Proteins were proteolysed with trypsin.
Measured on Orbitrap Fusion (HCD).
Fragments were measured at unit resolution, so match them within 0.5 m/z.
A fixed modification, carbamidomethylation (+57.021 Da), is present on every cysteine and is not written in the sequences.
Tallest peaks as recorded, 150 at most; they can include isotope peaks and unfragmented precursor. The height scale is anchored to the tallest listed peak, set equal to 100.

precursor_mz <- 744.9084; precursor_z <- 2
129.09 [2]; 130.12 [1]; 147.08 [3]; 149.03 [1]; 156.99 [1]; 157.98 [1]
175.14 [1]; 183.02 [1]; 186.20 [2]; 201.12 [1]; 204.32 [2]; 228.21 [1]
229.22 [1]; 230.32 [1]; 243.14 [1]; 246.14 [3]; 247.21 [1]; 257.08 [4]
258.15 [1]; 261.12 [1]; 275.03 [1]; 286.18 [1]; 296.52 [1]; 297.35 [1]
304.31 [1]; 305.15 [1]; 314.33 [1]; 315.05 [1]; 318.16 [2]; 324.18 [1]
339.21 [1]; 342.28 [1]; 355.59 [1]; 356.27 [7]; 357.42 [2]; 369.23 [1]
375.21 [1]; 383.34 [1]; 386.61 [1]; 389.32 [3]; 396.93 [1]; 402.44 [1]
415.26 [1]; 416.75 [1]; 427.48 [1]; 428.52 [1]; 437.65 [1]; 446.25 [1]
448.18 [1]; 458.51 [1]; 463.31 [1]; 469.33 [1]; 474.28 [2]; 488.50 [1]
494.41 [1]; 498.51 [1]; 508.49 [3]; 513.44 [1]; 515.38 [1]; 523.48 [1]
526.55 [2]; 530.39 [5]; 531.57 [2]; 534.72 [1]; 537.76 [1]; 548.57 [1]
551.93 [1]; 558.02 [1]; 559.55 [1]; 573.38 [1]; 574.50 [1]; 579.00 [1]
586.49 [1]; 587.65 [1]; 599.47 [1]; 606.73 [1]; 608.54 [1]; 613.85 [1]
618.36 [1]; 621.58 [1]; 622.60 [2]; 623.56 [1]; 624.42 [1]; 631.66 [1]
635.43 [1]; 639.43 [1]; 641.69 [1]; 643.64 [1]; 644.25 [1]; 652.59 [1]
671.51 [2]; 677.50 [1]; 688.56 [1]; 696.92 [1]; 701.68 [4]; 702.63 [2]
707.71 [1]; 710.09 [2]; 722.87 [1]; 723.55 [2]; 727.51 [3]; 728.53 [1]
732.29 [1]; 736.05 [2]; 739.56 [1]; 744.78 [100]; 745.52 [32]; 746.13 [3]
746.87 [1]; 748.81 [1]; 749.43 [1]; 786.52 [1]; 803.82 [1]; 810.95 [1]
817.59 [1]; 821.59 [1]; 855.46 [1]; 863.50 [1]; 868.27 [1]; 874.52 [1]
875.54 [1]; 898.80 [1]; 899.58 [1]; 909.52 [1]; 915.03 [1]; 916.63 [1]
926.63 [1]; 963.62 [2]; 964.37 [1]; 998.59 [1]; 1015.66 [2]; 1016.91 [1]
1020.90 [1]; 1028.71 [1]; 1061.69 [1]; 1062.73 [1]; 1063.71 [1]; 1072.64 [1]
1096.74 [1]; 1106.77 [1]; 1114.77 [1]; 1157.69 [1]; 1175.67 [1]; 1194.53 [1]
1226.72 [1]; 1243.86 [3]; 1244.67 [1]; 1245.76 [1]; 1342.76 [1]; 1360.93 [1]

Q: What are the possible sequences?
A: KGQIVTCEVVEVK
Confidence: very strong
Other possibilities: nothing close

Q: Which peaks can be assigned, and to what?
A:
* 129.09 = y1-H2O
* 147.08 = y1
* 186.20 = b2
* 228.21 = y2-H2O
* 229.22 = y2-NH3
* 246.14 = y2
* 286.18 = a3
* 375.21 = y3
* 427.48 = b4
* 474.28 = y4
* 526.55 = b5
* 573.38 = y5
* 736.05 = p-H2O²⁺
* 916.63 = b8
* 963.62 = y8
* 998.59 = b9-NH3
* 1015.66 = b9
* 1062.73 = y9
* 1063.71 = y9 M+1
* 1096.74 = b10-H2O
* 1114.77 = b10
* 1157.69 = y10-H2O
* 1175.67 = y10
* 1226.72 = b11-NH3
* 1243.86 = b11
* 1244.67 = b11 M+1
* 1342.76 = b12
* 1360.93 = y12

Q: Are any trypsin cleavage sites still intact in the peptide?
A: Uncut after K1; total 1.

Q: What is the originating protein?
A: 30S ribosomal protein S1 (rpsA, A0A1S1P200), residues 459 to 471.